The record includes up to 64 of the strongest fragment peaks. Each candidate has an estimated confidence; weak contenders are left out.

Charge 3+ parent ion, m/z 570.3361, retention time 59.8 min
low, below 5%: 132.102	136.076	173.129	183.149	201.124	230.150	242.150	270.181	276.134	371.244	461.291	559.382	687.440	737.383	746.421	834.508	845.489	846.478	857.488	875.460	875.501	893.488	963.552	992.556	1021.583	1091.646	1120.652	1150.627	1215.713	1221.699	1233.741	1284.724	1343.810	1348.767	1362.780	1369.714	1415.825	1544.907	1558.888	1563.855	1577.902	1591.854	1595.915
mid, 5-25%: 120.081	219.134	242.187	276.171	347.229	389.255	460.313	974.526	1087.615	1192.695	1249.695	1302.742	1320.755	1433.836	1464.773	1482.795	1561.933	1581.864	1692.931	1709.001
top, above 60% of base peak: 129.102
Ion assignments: {"y12": 1433.836, "Imm-F": 120.081, "b2": 276.171, "y3": 347.229, "precursor": 1709.001, "y11-H2O": 1302.742, "y2": 219.134, "y13": 1561.933, "b10": 1249.695, "y10": 1192.695, "y4": 460.313, "b3": 389.255, "y11": 1320.755, "b11": 1362.780, "y5": 559.382, "y1": 132.102, "y12-H2O": 1415.825, "b13": 1577.902, "b9": 1150.627, "y2-H2O": 201.124, "a10": 1221.699, "b3-H2O": 371.244, "y7": 834.508, "b7": 875.501, "y8": 963.552, "b7-H2O": 857.488, "y13-NH3": 1544.907, "y6": 687.440, "y9": 1091.646}
Interpretation: FKLQTKEFQVLKSL [99%]
Intensity explained: 41%
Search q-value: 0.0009
Protein: Beta-galactoside alpha-2,6-sialyltransferase 1 (ST6GAL1, P15907)
Species: Homo sapiens
Observed mass: 1707.986 Da
Stretches of unproven order: none

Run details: The study covers Homo sapiens and Human immunodeficiency virus 1. Sample conditions: strain: CD4.221-C*12:02; material: B lymphoblastoid cells; treatment: HIV-1 NL4-3 PolV472A infection; genotype: virus Pol V472A mutant; time: 3 days post infection; extract: HLA class I peptides (W6/32 immunoprecipitation); fraction: even fraction pool. Sample preparation did not include digestion with a protease. For these measurements the instrument was Q Exactive HF.